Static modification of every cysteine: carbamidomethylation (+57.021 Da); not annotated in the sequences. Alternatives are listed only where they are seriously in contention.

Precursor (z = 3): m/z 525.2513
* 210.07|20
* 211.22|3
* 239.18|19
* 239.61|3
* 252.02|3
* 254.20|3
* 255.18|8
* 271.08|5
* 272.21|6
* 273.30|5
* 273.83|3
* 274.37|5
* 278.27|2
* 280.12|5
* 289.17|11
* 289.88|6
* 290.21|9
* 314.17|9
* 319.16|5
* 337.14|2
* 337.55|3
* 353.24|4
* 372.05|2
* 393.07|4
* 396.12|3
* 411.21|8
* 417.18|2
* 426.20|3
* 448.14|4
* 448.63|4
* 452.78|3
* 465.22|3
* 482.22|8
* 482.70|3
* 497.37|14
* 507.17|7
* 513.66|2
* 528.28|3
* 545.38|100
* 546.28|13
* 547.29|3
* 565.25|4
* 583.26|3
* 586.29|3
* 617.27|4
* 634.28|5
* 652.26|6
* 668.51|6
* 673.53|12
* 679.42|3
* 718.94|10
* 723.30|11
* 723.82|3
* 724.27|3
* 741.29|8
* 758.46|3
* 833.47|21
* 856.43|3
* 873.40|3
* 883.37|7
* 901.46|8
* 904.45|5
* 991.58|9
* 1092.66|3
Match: HTGGETSACKPSSVR - high
Chemical formula: C62H104N22O24S | Theoretical neutral mass: 1572.7315 Da | Error: +0.4 ppm | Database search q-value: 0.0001 | Measured neutral mass: 1572.732 Da
Ion assignments:
545.38: y5
833.47: y7
239.18: b2
546.28: y5 13C
673.53: y6
723.30: b8-H2O
718.94: y14²⁺
991.58: y9
741.29: b8
901.46: b9
482.22: b5
883.37: b9-H2O
668.51: y13²⁺
904.45: y8
353.24: b4
565.25: b6-H2O
583.26: b6
452.78: y8²⁺
1092.66: y10

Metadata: Sample origin: Homo sapiens. Sample details: method: Orbitrap Fusion Lumos, label-free. Digestion was done with trypsin. Fragmentation type: HCD. Fragments were measured at unit resolution, so match them within 0.5 m/z.